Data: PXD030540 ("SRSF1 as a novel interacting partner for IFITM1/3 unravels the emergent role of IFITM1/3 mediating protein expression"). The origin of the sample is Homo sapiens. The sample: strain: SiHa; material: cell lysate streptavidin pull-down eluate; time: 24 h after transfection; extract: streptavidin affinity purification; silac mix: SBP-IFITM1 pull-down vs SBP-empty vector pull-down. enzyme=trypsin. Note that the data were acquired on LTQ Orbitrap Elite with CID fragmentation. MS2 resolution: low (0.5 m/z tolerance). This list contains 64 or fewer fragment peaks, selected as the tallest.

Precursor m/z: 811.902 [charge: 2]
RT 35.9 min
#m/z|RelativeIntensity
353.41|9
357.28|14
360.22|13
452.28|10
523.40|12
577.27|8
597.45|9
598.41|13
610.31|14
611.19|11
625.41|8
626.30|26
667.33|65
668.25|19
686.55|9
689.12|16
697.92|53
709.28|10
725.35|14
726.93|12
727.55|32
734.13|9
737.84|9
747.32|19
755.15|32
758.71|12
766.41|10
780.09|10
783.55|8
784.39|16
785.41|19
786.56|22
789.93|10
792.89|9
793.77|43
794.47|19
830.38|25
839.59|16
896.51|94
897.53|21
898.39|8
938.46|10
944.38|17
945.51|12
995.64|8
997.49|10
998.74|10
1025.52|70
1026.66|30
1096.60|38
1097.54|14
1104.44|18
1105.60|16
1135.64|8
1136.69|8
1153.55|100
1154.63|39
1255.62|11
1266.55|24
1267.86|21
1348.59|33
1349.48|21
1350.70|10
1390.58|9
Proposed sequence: VEQLGAEGNVEESQK(+6.02) (very high, 99%)
Modifications: a heavy SILAC label on K15
Elemental formula: C60[13C]6H109N19O28
Calculated mass: 1621.7891 Da
Cleavages seen: 10 of 14
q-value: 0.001
From protein: Putative RNA-binding protein Luc7-like 2 (LUC7L2, Q9Y383)
Observed mass: 1621.789 Da
Residues whose order the peaks leave open: V1-E2, S13-K15
Assignments:
- y(11), 1153.55
- y(8), 896.51
- y(9), 1025.52
- y(13)²⁺, 697.92
- y(11) isotope, 1154.63
- y(10), 1096.60
- b(7), 727.55
- y(9) isotope, 1026.66
- y(5), 626.30
- y(12), 1266.55
- y(8) isotope, 897.53
- b(8), 784.39
- y(7), 839.59
- b(3), 357.28
- y(6), 725.35
- y(10) isotope, 1097.54
- b(6), 598.41
- b(12), 1255.62
- b(10), 997.49
- b(4)-H2O, 452.28
- b(8)-H2O, 766.41
- y(11)²⁺, 577.27